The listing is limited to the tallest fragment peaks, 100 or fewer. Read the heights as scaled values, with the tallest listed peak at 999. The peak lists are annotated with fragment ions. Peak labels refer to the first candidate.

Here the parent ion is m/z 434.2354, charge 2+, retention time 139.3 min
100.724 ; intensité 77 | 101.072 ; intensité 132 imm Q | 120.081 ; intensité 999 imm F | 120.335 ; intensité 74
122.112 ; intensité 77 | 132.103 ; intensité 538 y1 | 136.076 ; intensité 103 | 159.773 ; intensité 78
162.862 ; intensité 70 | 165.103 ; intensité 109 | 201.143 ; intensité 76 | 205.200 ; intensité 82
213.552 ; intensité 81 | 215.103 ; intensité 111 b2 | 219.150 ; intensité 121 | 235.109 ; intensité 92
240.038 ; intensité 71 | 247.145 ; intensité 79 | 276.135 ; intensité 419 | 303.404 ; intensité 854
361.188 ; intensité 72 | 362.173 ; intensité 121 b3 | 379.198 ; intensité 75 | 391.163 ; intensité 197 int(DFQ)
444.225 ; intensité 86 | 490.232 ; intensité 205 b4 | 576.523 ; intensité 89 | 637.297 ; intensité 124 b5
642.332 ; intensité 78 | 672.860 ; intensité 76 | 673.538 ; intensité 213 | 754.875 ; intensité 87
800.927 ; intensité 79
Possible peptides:
- VDFQFVL (almost certain, 98%)
Calculated mass: 866.4538 Da
Explained intensity: 42%
Cleavages seen: 5 of 6
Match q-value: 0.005
Cleavage: one end was not made by the enzyme

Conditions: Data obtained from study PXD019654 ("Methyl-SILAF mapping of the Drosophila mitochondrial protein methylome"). The sample material stems from Drosophila melanogaster. Digested with trypsin. The method of fragmentation was HCD.